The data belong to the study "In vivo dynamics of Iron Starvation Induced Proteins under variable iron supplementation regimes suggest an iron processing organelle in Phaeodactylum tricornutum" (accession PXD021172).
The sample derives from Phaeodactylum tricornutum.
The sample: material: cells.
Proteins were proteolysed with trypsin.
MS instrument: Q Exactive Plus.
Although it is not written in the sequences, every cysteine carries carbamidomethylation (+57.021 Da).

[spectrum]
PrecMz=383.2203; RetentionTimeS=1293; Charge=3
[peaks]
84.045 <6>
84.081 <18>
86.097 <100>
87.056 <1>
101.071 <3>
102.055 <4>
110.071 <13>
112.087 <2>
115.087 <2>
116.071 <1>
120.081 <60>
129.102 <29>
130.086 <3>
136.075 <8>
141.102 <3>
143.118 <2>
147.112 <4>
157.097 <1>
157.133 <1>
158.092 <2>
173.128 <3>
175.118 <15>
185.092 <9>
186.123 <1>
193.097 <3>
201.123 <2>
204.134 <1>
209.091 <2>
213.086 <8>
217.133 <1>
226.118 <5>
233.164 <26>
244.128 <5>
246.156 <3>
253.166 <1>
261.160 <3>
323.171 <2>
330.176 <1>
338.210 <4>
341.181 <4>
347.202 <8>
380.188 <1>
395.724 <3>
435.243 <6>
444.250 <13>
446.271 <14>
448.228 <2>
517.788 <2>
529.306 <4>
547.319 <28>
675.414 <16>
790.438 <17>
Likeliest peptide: IFPDKTVTAR (99%)
Modifications: none; Cleavages seen: 9 of 9; Protein match: Large ribosomal subunit protein uL16c (rpl16, A0T0I6); Measured neutral mass: 1146.639 Da
Peak labels: 84.081 [immonium K-NH3] | 86.097 [immonium L/I] | 112.087 [immonium R-NH3] | 120.081 [immonium F] | 158.092 [y1-NH3] | 173.128 [int TV-CO] | 175.118 [y1] | 185.092 [int PD-CO] | 201.123 [int TV] | 213.086 [int PD] | 233.164 [a2] | 244.128 [int DK] | 246.156 [y2] | 261.160 [b2] | 330.176 [y3-NH3] | 338.210 [y6(2+)] | 341.181 [int PDK] | 347.202 [y3] | 395.724 [y7(2+)] | 435.243 [y8-H2O(2+)] | 444.250 [y8(2+)] | 446.271 [y4] | 517.788 [y9(2+)] | 529.306 [y5-H2O] | 547.319 [y5] | 675.414 [y6] | 790.438 [y7]